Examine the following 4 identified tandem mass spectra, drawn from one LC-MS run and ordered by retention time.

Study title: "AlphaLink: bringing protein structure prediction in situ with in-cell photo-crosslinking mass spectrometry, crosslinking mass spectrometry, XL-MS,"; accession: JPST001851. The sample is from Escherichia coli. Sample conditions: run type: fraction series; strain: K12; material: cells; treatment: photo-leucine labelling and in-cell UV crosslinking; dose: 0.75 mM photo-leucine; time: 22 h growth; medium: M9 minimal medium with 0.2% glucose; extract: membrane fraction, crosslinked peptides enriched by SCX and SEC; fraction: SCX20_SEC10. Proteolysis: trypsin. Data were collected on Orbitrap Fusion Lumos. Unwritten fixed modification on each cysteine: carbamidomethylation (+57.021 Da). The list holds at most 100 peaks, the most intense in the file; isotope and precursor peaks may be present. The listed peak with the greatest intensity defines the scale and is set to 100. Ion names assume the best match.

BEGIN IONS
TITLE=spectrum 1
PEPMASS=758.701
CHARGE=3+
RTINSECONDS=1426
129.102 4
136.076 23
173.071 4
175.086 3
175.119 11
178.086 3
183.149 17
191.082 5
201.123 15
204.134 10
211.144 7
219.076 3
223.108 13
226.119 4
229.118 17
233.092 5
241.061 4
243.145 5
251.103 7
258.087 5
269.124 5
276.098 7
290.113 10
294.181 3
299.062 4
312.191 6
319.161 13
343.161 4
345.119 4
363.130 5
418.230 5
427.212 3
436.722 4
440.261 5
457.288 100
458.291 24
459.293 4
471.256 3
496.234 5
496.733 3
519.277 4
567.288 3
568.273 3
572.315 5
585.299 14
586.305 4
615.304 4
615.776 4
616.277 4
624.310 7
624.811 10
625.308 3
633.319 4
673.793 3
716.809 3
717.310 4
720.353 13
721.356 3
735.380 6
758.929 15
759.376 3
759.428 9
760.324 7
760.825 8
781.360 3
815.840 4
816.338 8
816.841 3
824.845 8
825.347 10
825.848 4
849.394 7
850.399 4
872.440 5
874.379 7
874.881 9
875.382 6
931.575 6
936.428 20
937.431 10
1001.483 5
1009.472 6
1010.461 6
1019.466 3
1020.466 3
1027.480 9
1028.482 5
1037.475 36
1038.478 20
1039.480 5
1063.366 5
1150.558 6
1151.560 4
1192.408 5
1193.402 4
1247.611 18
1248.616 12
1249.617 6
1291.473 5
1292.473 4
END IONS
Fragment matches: 129.10 [y1-H2O]; 201.12 [a2]; 204.13 [y2]; 229.12 [b2]; 269.12 [int. NPG]; 294.18 [int. PIT-H2O]; 312.19 [int. PIT]; 319.16 [y3]; 343.16 [b3]; 418.23 [y4]; 427.21 [b8^2]; 471.26 [b4]; 519.28 [y5]; 567.29 [b5-H2O]; 568.27 [b5-NH3]; 585.30 [b5]; 586.31 [b5 M+1]; 615.30 [y6-H2O]; 624.31 [y12^2]; 624.81 [y12^2 M+1]; 625.31 [y12^2 M+2]; 633.32 [y6]; 720.35 [y7]; 721.36 [y7 M+1]; 849.39 [y8]; 850.40 [y8 M+1]; 936.43 [y9]; 937.43 [y9 M+1]; 1009.47 [b10-H2O]; 1010.46 [b10-NH3]; 1019.47 [y10-H2O]; 1020.47 [y10-H2O M+1]; 1027.48 [b10]; 1028.48 [b10 M+1]; 1037.48 [y10]; 1038.48 [y10 M+1]; 1039.48 [y10 M+2]; 1150.56 [y11]; 1151.56 [y11 M+1]; 1247.61 [y12]; 1248.62 [y12 M+1]; 1249.62 [y12 M+2]
Best candidate: VENKNPGNSSPITSESNTVDGK
Probability correct: 99%

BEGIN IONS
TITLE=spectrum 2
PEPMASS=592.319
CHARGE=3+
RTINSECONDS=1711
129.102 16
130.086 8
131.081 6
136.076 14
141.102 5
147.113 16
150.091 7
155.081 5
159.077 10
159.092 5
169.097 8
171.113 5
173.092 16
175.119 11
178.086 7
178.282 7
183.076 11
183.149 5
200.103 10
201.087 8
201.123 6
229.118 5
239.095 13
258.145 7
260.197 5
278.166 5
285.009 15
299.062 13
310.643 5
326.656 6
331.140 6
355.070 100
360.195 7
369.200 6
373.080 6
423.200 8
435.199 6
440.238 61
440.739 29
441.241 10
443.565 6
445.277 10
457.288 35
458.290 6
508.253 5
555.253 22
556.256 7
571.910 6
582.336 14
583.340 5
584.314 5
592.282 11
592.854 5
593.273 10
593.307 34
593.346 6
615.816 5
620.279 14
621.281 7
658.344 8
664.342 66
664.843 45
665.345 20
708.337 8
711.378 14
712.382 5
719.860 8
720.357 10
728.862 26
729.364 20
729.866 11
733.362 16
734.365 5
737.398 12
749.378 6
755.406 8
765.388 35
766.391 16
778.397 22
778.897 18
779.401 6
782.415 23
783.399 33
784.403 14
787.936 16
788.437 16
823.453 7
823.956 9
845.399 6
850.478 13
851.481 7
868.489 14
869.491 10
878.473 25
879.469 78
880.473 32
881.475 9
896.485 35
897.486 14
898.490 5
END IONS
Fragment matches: 129.10 [y1-H2O]; 130.09 [y1-NH3]; 141.10 [int. PA-CO]; 147.11 [y1]; 169.10 [int. PA]; 173.09 [a2]; 183.08 [b2-H2O]; 201.09 [b2]; 260.20 [y2]; 326.66 [b6-H2O^2]; 435.20 [int. PAEH]; 440.24 [y8^2]; 440.74 [y8^2 M+1]; 441.24 [y8^2 M+2]; 445.28 [y4]; 555.25 [b5-H2O]; 556.26 [b5-H2O M+1]; 582.34 [y5]; 583.34 [y5 M+1]; 620.28 [int. PAEHNA]; 621.28 [int. PAEHNA M+1]; 711.38 [y6]; 712.38 [y6 M+1]; 749.38 [b14-H2O^2]; 755.41 [a7]; 765.39 [b7-H2O]; 766.39 [b7-H2O M+1]; 782.42 [y7]; 783.40 [b7]; 784.40 [b7 M+1]; 787.94 [y14^2]; 788.44 [y14^2 M+1]; 823.45 [y15^2]; 823.96 [y15^2 M+1]; 868.49 [a8]; 869.49 [a8 M+1]; 878.47 [b8-H2O]; 879.47 [y8]; 880.47 [y8 M+1]; 881.48 [y8 M+2]; 896.49 [b8]; 897.49 [b8 M+1]; 898.49 [b8 M+2]
Best candidate: EATDRPLLPAEHNALK
Probability correct: 99%

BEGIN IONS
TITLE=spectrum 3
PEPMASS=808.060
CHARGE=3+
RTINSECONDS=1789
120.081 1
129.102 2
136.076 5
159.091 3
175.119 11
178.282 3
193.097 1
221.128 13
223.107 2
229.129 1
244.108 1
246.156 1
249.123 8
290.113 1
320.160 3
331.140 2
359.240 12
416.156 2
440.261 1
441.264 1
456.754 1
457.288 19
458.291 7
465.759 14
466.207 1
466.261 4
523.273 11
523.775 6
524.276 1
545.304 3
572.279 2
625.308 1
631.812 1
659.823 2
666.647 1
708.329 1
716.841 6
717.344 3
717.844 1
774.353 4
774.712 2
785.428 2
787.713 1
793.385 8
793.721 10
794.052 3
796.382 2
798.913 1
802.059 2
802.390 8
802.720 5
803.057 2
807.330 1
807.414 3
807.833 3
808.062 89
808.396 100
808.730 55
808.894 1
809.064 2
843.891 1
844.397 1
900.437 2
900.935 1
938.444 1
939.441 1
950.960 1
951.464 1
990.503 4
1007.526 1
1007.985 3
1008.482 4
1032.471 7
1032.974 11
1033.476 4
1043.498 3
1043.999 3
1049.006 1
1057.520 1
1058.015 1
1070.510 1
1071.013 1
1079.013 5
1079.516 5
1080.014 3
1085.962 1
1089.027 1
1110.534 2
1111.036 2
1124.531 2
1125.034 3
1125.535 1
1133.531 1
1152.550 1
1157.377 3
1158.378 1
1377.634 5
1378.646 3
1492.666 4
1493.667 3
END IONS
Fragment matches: 120.08 [imm(F)]; 175.12 [y1]; 221.13 [a2]; 229.13 [y2-NH3]; 246.16 [y2]; 249.12 [b2]; 320.16 [b3]; 359.24 [y3]; 456.75 [y8-H2O^2]; 465.76 [y8^2]; 466.26 [y8^2 M+1]; 523.27 [y9^2]; 523.78 [y9^2 M+1]; 524.28 [y9^2 M+2]; 545.30 [y5]; 572.28 [b11-H2O^2]; 631.81 [b12^2]; 659.82 [y12^2]; 708.33 [y13-NH3^2]; 716.84 [y13^2]; 717.34 [y13^2 M+1]; 717.84 [y13^2 M+2]; 774.35 [y14^2]; 785.43 [y7-NH3]; 802.06 [precursor-H2O^3]; 802.39 [precursor-NH3^3]; 802.72 [precursor-NH3^3 M+1]; 803.06 [precursor-NH3^3 M+2]; 808.06 [precursor^3]; 808.40 [precursor^3 M+1]; 808.73 [precursor^3 M+2]; 809.06 [precursor^3 M+3]; 843.89 [y15-NH3^2]; 844.40 [y15-NH3^2 M+1]; 900.44 [y16-NH3^2]; 900.94 [y16-NH3^2 M+1]; 939.44 [b17^2]; 950.96 [y17-NH3^2]; 951.46 [y17-NH3^2 M+1]; 990.50 [b9]; 1007.99 [y18-NH3^2]; 1008.48 [y18-NH3^2 M+1]; 1032.47 [b19^2]; 1032.97 [b19^2 M+1]; 1033.48 [b19^2 M+2]; 1043.50 [y19-NH3^2]; 1044.00 [y19-NH3^2 M+1]; 1079.01 [y20-NH3^2]; 1079.52 [y20-NH3^2 M+1]; 1080.01 [y20-NH3^2 M+2]; 1124.53 [b21^2]; 1125.03 [b21^2 M+1]; 1125.54 [b21^2 M+2]; 1152.55 [y21-NH3^2]; 1377.63 [b13]; 1378.65 [b13 M+1]; 1492.67 [b14]; 1493.67 [b14 M+1]
Best candidate: TFAANTIRDNGTDDQTRADIAR
Probability correct: 99%

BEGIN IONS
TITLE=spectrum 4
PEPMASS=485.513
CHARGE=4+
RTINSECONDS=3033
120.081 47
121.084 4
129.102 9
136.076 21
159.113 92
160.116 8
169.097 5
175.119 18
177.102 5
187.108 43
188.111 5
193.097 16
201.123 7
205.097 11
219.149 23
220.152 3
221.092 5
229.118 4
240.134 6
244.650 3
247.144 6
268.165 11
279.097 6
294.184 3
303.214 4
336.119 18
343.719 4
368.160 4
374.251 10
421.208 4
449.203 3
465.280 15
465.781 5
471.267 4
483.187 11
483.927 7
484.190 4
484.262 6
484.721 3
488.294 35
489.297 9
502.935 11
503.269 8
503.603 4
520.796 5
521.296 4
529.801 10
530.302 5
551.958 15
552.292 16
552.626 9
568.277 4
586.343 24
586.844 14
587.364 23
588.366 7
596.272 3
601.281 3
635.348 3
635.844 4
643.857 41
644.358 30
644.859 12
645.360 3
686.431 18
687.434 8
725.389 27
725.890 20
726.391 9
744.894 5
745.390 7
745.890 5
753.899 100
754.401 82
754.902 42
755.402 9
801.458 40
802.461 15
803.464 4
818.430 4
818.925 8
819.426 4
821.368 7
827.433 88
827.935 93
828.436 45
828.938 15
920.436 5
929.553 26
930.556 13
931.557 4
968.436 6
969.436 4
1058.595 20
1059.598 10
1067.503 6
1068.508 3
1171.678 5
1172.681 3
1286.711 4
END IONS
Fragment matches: 120.08 [imm(F)]; 121.08 [imm(F) M+1]; 136.08 [imm(Y)]; 159.11 [a2]; 160.12 [a2 M+1]; 169.10 [b2-H2O]; 175.12 [y1]; 177.10 [int. FG-CO]; 187.11 [b2]; 188.11 [b2 M+1]; 193.10 [int. GY-CO]; 201.12 [int. DL-CO]; 205.10 [int. FG]; 219.15 [int. VF-CO]; 220.15 [int. VF-CO M+1]; 221.09 [int. GY]; 229.12 [int. DL]; 244.65 [y4^2]; 247.14 [int. VF]; 268.17 [b3-H2O]; 279.10 [int. YD]; 294.18 [y5^2]; 303.21 [y2]; 336.12 [int. GYD]; 343.72 [y6^2]; 368.16 [int. FGY]; 374.25 [y3]; 449.20 [int. GYDL]; 465.28 [y8^2]; 465.78 [y8^2 M+1]; 471.27 [y4-NH3]; 483.19 [int. FGYD]; 484.19 [int. FGYD M+1]; 488.29 [y4]; 489.30 [y4 M+1]; 502.94 [y13^3]; 503.27 [y13^3 M+1]; 503.60 [y13^3 M+2]; 520.80 [y9-H2O^2]; 521.30 [y9-H2O^2 M+1]; 529.80 [y9^2]; 530.30 [y9^2 M+1]; 551.96 [y14^3]; 552.29 [y14^3 M+1]; 552.63 [y14^3 M+2]; 586.34 [y10^2]; 586.84 [y10^2 M+1]; 587.36 [y5]; 588.37 [y5 M+1]; 635.35 [y11-NH3^2]; 635.84 [y11-NH3^2 M+1]; 643.86 [y11^2]; 644.36 [y11^2 M+1]; 644.86 [y11^2 M+2]; 645.36 [y11^2 M+3]; 686.43 [y6]; 687.43 [y6 M+1]; 725.39 [y12^2]; 725.89 [y12^2 M+1]; 726.39 [y12^2 M+2]; 744.89 [y13-H2O^2]; 745.39 [y13-NH3^2]; 745.89 [y13-NH3^2 M+1]; 753.90 [y13^2]; 754.40 [y13^2 M+1]; 754.90 [y13^2 M+2]; 755.40 [y13^2 M+3]; 801.46 [y7]; 802.46 [y7 M+1]; 803.46 [y7 M+2]; 818.43 [y14-H2O^2]; 818.93 [y14-H2O^2 M+1]; 819.43 [y14-H2O^2 M+2]; 827.43 [y14^2]; 827.94 [y14^2 M+1]; 828.44 [y14^2 M+2]; 828.94 [y14^2 M+3]; 929.55 [y8]; 930.56 [y8 M+1]; 931.56 [y8 M+2]; 1058.60 [y9]; 1059.60 [y9 M+1]; 1171.68 [y10]; 1172.68 [y10 M+1]; 1286.71 [y11]
Best candidate: VSVFGYDLEKDVVNAKR
Probability correct: 99%